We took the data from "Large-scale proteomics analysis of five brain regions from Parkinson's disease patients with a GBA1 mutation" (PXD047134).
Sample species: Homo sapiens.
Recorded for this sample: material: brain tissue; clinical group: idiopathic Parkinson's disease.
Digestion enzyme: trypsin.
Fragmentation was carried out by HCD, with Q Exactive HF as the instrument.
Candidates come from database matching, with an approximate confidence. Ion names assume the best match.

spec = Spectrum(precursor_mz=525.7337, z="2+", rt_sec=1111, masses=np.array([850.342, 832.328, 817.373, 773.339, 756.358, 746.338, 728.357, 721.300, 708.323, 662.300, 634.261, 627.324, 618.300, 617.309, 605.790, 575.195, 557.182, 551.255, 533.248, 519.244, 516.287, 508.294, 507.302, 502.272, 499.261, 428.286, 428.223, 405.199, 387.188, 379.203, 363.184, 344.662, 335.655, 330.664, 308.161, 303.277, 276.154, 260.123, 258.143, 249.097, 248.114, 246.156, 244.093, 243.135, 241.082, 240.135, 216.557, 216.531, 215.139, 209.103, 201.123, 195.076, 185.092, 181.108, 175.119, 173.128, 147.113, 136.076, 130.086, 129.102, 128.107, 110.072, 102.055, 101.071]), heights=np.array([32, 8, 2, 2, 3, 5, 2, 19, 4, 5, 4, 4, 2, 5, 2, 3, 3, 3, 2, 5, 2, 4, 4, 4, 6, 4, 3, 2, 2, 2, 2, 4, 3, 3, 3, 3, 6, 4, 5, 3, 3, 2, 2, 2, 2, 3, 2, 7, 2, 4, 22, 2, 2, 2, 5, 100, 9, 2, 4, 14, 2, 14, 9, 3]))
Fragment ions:
ion	m/z
a2	173.13
y7	850.34
b2	201.12
y6	721.30
y1-H2O	129.10
y1	147.11
E immonium	102.06
y7-H2O	832.33
y2	276.15
y4	519.24
y2-H2O	258.14
y5	634.26
y4 2+	260.12
y1-NH3	130.09
y3-H2O	387.19
int. NE	244.09
int. LE-CO	215.14
y3	405.20
int. LE	243.14
Candidates: {"SLESDNEEK": "very high"}
Elemental formula: C41H67N11O21
Explained intensity: 63%
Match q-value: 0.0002
Taxon: Homo sapiens
Order not shown by the fragments: S1-L2